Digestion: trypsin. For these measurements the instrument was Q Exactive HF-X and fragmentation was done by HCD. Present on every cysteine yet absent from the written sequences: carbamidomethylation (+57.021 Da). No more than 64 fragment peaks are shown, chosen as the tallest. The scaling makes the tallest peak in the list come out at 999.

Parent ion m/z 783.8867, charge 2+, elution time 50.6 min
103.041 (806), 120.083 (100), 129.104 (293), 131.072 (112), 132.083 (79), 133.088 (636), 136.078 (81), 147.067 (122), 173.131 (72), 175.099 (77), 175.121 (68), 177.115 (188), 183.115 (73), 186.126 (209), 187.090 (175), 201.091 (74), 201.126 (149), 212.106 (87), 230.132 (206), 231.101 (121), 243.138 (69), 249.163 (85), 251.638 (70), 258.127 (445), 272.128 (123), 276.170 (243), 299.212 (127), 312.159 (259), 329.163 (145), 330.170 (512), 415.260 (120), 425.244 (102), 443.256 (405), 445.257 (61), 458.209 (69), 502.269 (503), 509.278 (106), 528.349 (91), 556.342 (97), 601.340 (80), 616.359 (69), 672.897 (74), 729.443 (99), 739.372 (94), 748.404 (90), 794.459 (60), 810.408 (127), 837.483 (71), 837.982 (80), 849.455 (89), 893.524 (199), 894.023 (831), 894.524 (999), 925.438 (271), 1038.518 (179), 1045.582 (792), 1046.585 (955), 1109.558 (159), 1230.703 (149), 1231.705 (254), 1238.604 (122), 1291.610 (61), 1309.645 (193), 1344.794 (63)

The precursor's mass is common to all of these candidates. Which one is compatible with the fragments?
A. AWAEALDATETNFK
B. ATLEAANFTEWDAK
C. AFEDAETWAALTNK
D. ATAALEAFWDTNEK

Choice A, AWAEALDATETNFK. Ion matches (b and y): 11 for A, 0 for B, 0 for C and 1 for D.

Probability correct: 99%
Peak assignments:
  509.28 y_4
  739.37 y_6
  810.41 y_7
  925.44 y_8
  1038.52 y_9
  1109.56 y_10
  1238.60 y_11
  1309.65 y_12
  258.13 b_2
  329.16 b_3
  458.21 b_4
  129.10 y_1-H2O
  230.13 a_2
  120.08 immonium F